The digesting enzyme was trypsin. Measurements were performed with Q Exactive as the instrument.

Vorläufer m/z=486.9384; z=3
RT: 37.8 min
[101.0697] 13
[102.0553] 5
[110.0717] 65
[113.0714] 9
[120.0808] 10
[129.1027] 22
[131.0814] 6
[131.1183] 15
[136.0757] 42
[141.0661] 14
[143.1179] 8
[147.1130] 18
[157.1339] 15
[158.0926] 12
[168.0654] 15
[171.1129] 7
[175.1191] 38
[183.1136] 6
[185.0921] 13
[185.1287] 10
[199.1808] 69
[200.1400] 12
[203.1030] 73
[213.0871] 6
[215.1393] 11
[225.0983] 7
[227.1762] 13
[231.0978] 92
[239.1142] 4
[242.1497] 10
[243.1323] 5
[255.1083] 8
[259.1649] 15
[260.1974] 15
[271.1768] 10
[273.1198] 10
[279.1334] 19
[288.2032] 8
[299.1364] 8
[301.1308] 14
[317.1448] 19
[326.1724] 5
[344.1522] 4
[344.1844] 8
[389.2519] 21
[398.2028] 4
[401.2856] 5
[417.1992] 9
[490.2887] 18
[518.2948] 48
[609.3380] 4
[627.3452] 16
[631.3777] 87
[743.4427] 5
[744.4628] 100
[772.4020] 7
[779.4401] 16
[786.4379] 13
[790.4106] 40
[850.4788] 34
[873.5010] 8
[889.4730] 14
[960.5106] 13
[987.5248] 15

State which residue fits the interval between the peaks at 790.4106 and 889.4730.
The interval measures 99.0624 and matches valine (V), residue mass 99.0684.

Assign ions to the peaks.
147.1130 is y(1) +K, 260.1974 is y(2) +L, 490.2887 is y(4) +TE, 627.3452 is y(5) +H, 790.4106 is y(6) +Y, 889.4730 is y(7) +V, 960.5106 is y(8) +A, 227.1762 is b(2) +II, 129.1027 is y(1)-H2O, 609.3380 is y(5)-H2O, 772.4020 is y(6)-H2O, 199.1808 is a(2), 255.1083 is internal GTN-H2O, 273.1198 is internal GTN, 102.0553 is Imm-E, 110.0717 is Imm-H, 136.0757 is Imm-Y

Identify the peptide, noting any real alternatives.
1. IIGTNAVYHTELK, 99%
Looks chimeric with: TEILETIR, 2+, precursor 487.78. Ions: 175.1191 is y(1), 231.0978 is b(2), 288.2032 is y(2), 344.1844 is b(3), 389.2519 is y(3), 518.2948 is y(4), 631.3777 is y(5), 744.4628 is y(6), 873.5010 is y(7)